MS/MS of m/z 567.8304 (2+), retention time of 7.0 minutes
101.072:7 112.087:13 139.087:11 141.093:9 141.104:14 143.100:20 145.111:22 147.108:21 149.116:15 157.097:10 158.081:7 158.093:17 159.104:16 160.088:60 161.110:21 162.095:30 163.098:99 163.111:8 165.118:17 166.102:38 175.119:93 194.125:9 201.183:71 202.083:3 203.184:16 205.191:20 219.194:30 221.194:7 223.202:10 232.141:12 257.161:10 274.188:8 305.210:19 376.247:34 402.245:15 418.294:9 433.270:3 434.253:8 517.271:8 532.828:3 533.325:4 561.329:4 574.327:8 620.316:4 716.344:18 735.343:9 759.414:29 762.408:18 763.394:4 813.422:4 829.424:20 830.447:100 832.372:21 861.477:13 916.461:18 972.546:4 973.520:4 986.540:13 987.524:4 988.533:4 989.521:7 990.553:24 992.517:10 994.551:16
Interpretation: [iTRAQ8plex]-AGQSNVVR
Certainty: 99%
Other candidates: none found
Modifications: an iTRAQ 8-plex tag on the N-terminus; Chemical formula: C40[13C]7H83N16[15N]O15; Monoisotopic mass: 1133.6460 Da; Precursor mass error: +0.2 ppm; Explained intensity: 23%; Backbone bonds with an ion: 6 of 7; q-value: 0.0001; Source protein: Ankyrin 3 (ANK3, A0A3Q1FZ25); Species: Acanthochromis polyacanthus; Neutral mass: 1133.646 Da; Residues the ladder does not order: S4-N5
Matched peaks: 101.07 is imm(Q) | 112.09 is imm(R-NH3) | 158.09 is y1-NH3 | 175.12 is y1 | 257.16 is y2-NH3 | 274.19 is y2 | 305.21 is tag ion | 376.25 is b1 | 433.27 is b2 | 533.33 is a3 | 561.33 is b3 | 574.33 is y5 | 759.41 is y7 | 762.41 is b5 | 861.48 is b6

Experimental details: This one is from Acanthochromis polyacanthus. Cleaved with trypsin. Measured on Q Exactive HF.